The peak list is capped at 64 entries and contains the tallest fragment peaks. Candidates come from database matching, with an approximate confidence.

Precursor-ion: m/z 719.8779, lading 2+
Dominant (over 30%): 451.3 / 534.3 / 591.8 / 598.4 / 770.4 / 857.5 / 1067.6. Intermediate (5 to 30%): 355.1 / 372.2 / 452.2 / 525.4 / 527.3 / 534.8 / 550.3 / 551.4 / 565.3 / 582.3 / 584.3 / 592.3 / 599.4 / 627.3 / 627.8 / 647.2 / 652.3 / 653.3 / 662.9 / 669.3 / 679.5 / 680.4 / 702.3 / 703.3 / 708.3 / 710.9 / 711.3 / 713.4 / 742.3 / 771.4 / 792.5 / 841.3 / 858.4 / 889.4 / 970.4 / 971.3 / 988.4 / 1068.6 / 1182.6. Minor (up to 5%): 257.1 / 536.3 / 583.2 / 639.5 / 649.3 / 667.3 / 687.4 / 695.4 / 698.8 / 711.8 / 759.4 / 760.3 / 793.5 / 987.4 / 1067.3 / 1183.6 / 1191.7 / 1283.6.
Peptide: NAADPISGDFK(+304.21), high, 99%
Chemical formula: C57[13C]7H100N14[15N]2O21
Calculated mass: 1437.7424 Da
Cleavages seen: 9 of 10
Source protein: Proliferation marker protein Ki-67 (MKI67, P46013)
Protein positions: 194-204
Species: Homo sapiens
Neutral mass: 1437.741 Da
Identified fragments:
b3 257.1
b4-NH3 355.1
b4 372.2
y1 451.3
y1 M+1 452.2
y7^2+ 534.3
b6-NH3 565.3
b6 582.3
b6 M+1 583.2
y8^2+ 591.8
y2 598.4
y2 M+1 599.4
y9^2+ 627.3
b7-NH3 652.3
y10^2+ 662.9
b7 669.3
y3-H2O 695.4
b8-H2O 708.3
prec-H2O^2+ 710.9
y3 713.4
y4 770.4
y4 M+1 771.4
b9 841.3
y5 857.5
y5 M+1 858.4
b10-H2O or y6 970.4
b10 988.4
y7 1067.6
y7 M+1 1068.6
y8 1182.6
y8 M+1 1183.6

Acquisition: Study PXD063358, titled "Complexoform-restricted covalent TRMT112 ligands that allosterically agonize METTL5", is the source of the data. The specimen is from Homo sapiens. Digested with trypsin. Ions fragmented via CID. Fragment tolerance: 0.5 m/z.